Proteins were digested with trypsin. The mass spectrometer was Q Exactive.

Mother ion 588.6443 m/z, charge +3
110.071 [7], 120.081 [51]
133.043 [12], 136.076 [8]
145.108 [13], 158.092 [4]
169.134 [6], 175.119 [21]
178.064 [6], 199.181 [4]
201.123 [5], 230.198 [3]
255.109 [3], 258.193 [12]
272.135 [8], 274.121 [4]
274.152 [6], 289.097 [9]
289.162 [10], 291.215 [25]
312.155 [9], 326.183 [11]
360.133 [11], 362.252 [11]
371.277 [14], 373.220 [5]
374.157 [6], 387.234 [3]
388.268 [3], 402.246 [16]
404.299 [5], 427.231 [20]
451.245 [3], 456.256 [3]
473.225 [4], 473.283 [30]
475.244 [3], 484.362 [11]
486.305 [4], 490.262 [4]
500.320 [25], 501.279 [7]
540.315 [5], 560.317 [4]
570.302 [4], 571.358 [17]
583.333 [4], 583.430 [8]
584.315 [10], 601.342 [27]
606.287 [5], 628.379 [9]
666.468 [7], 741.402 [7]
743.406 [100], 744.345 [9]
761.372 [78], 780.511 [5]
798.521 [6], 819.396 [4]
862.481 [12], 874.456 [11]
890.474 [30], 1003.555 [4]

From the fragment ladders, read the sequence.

At charge 3+, a precursor m/z of 588.6443 gives a neutral mass of 1762.911 Da.

With water plus a proton (19.018) as the starting point, the y ladder from the C-terminus reads:
y1 175.119: +156.101 = R
y2 289.162: +114.043 = N
y3 402.246: +113.084 = L/I
y4 473.283: +71.037 = A
y5 601.342: +128.059 = Q
y6 761.372: +160.030 = C(+57.02)
y7 874.456: +113.084 = L/I
From the final y ion to the full peptide (MH+): 889.46 = a gap (residues unknown)

b ladder from the N-terminus, baseline proton = 1.007:
b1 258.193: +257.186 = L/I with the terminal +144.10
b2 371.277: +113.084 = L/I
b3 500.320: +129.043 = E
b4 571.358: +71.038 = A
b5 628.379: +57.021 = G
b6 743.406: +115.027 = D
b7 890.474: +147.068 = F
b8 1003.555: +113.081 = L/I

[iTRAQ4plex]-LLEAGDFIC[Carbamidomethyl]QALNR, calculated mass 1762.916 Da, is the peptide that was matched. The steps do not tell L from I, so the letters chosen there are not shown by the ladders.

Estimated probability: 0.99
Identified fragments: [(120.081, "immonium F"), (133.043, "immonium C(cam)"), (145.108, "tag ion"), (158.092, "y1-NH3"), (175.119, "y1"), (230.198, "a1"), (258.193, "b1"), (272.135, "y2-NH3"), (274.121, "internal IC[Carbamidomethyl]"), (289.097, "internal C[Carbamidomethyl]Q"), (289.162, "y2"), (360.133, "internal C[Carbamidomethyl]QA"), (371.277, "b2"), (402.246, "y3"), (427.231, "internal QALN"), (456.256, "y4-NH3"), (473.283, "y4"), (500.320, "b3"), (571.358, "b4"), (584.315, "y5-NH3"), (601.342, "y5"), (628.379, "b5"), (743.406, "b6"), (744.345, "y6-NH3"), (761.372, "y6"), (862.481, "a7"), (874.456, "y7"), (890.474, "b7"), (1003.555, "b8")]